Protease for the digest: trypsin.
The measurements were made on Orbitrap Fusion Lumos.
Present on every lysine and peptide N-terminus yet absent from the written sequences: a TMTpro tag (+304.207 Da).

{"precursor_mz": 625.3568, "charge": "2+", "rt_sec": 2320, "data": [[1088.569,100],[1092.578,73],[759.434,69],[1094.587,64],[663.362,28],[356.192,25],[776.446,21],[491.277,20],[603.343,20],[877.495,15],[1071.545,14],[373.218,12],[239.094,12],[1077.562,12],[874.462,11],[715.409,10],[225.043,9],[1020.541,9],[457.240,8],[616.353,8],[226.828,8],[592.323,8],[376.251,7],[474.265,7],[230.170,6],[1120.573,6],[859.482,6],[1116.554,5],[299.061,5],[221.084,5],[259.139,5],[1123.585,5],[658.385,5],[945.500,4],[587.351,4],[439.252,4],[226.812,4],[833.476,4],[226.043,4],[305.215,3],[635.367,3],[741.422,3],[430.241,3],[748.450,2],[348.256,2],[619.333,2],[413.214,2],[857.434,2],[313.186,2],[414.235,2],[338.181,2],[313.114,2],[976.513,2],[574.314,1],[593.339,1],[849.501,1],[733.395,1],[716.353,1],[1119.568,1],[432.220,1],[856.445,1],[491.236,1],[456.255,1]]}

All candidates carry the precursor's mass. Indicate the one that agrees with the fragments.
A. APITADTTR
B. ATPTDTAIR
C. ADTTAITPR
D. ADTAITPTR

Answer D: ADTAITPTR. Matching the b and y ions to the spectrum gives 2 for A, 2 for B, 8 for C and 12 for D.

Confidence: confident
Matched peaks: 259.139 -> y2-NH3, 305.215 -> cleaved tag, 348.256 -> a1, 356.192 -> y3-NH3, 373.218 -> y3, 376.251 -> b1, 456.255 -> y4-H2O, 457.240 -> y4-NH3, 474.265 -> y4, 491.277 -> b2, 574.314 -> b3-H2O, 587.351 -> y5, 592.323 -> b3, 616.353 -> precursor-H2O(2+), 635.367 -> a4, 658.385 -> y6, 663.362 -> b4, 741.422 -> y7-H2O, 748.450 -> a5, 759.434 -> y7, 776.446 -> b5, 849.501 -> a6, 856.445 -> y8-H2O, 857.434 -> y8-NH3, 859.482 -> b6-H2O, 874.462 -> y8, 877.495 -> b6